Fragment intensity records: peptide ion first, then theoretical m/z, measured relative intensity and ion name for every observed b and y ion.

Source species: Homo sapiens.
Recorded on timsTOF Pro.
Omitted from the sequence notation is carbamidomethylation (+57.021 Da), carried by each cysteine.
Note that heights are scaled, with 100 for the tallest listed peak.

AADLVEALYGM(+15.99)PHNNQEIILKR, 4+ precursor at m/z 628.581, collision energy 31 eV
258.108 / 77.98% = b3+
321.737 / 67.77% = y5++
416.298 / 54.25% = y3+
529.382 / 66.11% = y4+
564.330 / 68.65% = y9++
599.304 / 59.33% = b6+
632.860 / 33.89% = y10++
642.466 / 22.03% = y5+
670.341 / 45.75% = b7+
681.386 / 90.67% = y11++
783.414 / 100.00% = y13++
864.946 / 59.33% = y14++
946.488 / 25.42% = b9+
1013.610 / 44.07% = y8+
1127.653 / 50.00% = y9+
1361.765 / 22.88% = y11+

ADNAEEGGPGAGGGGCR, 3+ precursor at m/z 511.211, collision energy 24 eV
449.193 / 84.47% = y4+
501.194 / 77.58% = b5+
506.214 / 53.44% = y5+
563.235 / 100.00% = y6+
673.281 / 81.90% = y15++
744.279 / 7.76% = b8+

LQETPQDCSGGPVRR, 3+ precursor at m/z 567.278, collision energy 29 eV
242.150 / 97.61% = b2+
331.220 / 54.79% = y2+
364.712 / 54.30% = y7++
371.193 / 40.48% = b3+
444.727 / 38.57% = y8++
472.240 / 49.05% = b4+
502.241 / 52.39% = y9++
566.270 / 43.33% = y10++
614.796 / 46.66% = y11++
665.320 / 56.69% = y12++
729.841 / 100.00% = y13++
763.357 / 49.05% = b14++
793.871 / 35.23% = y14++
888.447 / 27.61% = y8+
1003.474 / 20.47% = y9+

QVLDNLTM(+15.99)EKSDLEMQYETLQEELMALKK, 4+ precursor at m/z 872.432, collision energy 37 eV
275.208 / 35.89% = y2+
341.218 / 100.00% = b3+
388.292 / 33.33% = y3+
459.329 / 46.14% = y4+
545.302 / 99.12% = y9++
590.369 / 44.43% = y5+
601.844 / 96.58% = y10++
652.368 / 69.24% = y11++
683.372 / 48.71% = b6+
703.453 / 34.18% = y6+
716.889 / 60.69% = y12++
784.420 / 66.65% = b7+
798.421 / 16.24% = y13++
832.496 / 42.72% = y7+
882.413 / 47.85% = b15++
961.539 / 8.54% = y8+
1027.974 / 49.56% = b17++
1089.597 / 61.52% = y9+

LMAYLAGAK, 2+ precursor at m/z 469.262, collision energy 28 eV
218.150 / 46.80% = y2+
275.171 / 20.85% = y3+
346.208 / 37.01% = y4+
459.293 / 45.53% = y5+
479.232 / 23.83% = b4+
622.356 / 28.93% = y6+
693.393 / 100.00% = y7+
824.433 / 42.55% = y8+